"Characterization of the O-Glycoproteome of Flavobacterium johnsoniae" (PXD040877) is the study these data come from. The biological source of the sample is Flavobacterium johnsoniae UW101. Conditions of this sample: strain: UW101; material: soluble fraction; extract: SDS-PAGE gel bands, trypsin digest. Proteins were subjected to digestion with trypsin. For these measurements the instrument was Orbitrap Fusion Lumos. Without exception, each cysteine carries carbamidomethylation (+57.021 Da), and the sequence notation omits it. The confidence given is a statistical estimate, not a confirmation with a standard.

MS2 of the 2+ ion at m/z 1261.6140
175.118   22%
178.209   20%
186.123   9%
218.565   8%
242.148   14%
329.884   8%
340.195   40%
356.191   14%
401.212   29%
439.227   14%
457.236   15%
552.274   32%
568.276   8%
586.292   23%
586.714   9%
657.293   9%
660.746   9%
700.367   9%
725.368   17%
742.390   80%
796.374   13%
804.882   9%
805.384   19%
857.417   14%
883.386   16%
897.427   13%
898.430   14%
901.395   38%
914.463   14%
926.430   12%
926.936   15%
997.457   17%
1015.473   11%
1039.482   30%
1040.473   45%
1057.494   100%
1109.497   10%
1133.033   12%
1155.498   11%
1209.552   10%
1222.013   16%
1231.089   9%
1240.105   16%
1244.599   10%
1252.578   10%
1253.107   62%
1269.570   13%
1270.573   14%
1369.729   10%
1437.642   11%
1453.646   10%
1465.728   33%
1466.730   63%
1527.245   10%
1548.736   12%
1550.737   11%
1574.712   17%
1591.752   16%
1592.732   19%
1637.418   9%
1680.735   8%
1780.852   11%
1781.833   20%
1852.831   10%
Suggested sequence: LQNTITGWPGGKPN(+0.98)AEDANRPER (prob. 99%)
Mods: deamidation on N14 | Elemental formula: C107H168N34O37 | Theoretical neutral mass: 2521.2310 Da | Precursor mass error: -6.9 ppm | Matched intensity: 57% | Bonds covered: 11 of 22 | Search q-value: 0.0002 | Source protein: Glucosamine-6-phosphate deaminase (Fjoh_2381, A5FHB8) | Residues: 333-355 | Organism: Flavobacterium johnsoniae | Order not shown by the fragments: L1-Q2, I5-W8, P9-K12, P13-N14, A15-E16, N19-R20, P21-E22
Marked peaks: y1 175.118, internal GK 186.123, b2 242.148, internal PGGK 340.195, b3 356.191, y3 401.212, b4-H2O 439.227, b4 457.236, internal PGGKPN(+0.98) 552.274, y6-NH3 725.368, y6 742.390, y15-NH3++ 796.374, y15++ 804.882, y7 857.417, b8 914.463, b18++ 926.430, b18++ M+1 926.936, y9-H2O 1039.482, y9-NH3 1040.473, y9 1057.494, y10-NH3 1155.498, p-NH3++ 1253.107, y11 1269.570, y11 M+1 1270.573, b14 1465.728, y15-NH3 1591.752, b17 1780.852